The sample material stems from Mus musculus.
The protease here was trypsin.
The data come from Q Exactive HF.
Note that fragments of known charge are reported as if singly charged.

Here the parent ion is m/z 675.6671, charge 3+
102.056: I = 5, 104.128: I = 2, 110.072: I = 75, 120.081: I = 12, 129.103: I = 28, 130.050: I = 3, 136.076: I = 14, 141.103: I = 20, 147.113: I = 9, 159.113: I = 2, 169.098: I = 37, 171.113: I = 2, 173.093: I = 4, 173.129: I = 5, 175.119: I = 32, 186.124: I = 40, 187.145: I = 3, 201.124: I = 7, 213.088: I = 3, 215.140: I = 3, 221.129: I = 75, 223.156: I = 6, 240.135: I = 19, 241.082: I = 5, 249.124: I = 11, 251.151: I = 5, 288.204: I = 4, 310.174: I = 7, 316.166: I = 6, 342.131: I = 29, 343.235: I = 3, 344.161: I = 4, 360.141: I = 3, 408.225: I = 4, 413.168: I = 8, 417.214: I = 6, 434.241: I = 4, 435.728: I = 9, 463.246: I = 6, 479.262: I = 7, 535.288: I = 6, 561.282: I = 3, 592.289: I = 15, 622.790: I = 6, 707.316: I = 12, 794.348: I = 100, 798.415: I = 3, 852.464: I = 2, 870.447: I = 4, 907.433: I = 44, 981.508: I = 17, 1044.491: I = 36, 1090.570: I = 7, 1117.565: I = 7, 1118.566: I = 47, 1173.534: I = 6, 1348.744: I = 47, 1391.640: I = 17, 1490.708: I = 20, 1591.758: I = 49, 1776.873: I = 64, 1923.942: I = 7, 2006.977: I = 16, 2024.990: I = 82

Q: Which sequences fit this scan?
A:
1. TFK(cam)TVFAEHISDEC(cam)KR (prob. 90%)

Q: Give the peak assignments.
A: 102.056 = immonium E; 110.072 = immonium H; 120.081 = immonium F; 173.129 = int. TV-CO; 175.119 = y1; 201.124 = int. TV; 221.129 = a2; 223.156 = int. HI-CO; 249.124 = b2; 251.151 = int. HI; 417.214 = b3-NH3; 434.241 = b3; 463.246 = y3; 535.288 = b4; 592.289 = y4; 622.790 = y10^2; 707.316 = y5; 794.348 = y6; 852.464 = b7; 907.433 = y7; 981.508 = b8; 1044.491 = y8; 1090.570 = a9; 1118.566 = b9; 1173.534 = y9; 1391.640 = y11; 1490.708 = y12; 1591.758 = y13; 1776.873 = y14; 1923.942 = y15; 2024.990 = precursor

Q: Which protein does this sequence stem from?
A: Large ribosomal subunit protein uL3 (Rpl3, P27659), residues 101 to 116.